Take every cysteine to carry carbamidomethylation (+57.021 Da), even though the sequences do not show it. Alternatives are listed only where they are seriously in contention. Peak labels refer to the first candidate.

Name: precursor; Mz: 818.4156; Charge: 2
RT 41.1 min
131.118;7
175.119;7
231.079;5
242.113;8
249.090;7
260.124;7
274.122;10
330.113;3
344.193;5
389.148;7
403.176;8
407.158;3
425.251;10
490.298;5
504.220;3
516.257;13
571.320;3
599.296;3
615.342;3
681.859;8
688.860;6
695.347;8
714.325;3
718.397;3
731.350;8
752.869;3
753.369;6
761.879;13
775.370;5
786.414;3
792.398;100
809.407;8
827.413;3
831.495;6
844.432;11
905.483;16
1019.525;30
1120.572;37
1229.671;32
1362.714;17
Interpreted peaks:
792.398	y7
1120.572	y10
1019.525	y9
1362.714	y11
905.483	y8
761.879	y12^2
516.257	b3
844.432	b6
274.122	b2
809.407	prec-18^2
731.350	b5
681.859	y11^2
403.176	CK(gg) internal
695.347	y6
175.119	y1
753.369	y12-18^2 isotope
344.193	K(gg)T internal
775.370	y7-17
599.296	b4-18
752.869	y12-18^2
571.320	K(gg)TNL internal
504.220	CK(gg)T internal
714.325	b5-17
827.413	b6-17
Putative peptide: ICK(gg)TNLPSNTAFR
Conf.: almost certain, 99%
Mods: a diglycine remnant of ubiquitin on K3 | Elemental formula: C69H114N22O22S | Monoisotopic mass: 1634.8199 Da | Error: -2.0 ppm | Explained intensity: 74% | Cleavages seen: 8 of 12 | Protein: Xanthine dehydrogenase/oxidase (Xdh, Q00519) | Protein positions: 903-915 | Protein's organism: Mus musculus

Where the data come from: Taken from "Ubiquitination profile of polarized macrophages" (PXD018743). The biological material was derived from Mus musculus. Sample conditions: material: macrophages; treatment: interleukin-4; extract: K-ε-GG ubiquitin remnant peptide enrichment. For digestion, trypsin was used. Fragmentation: HCD; instrument: Q Exactive.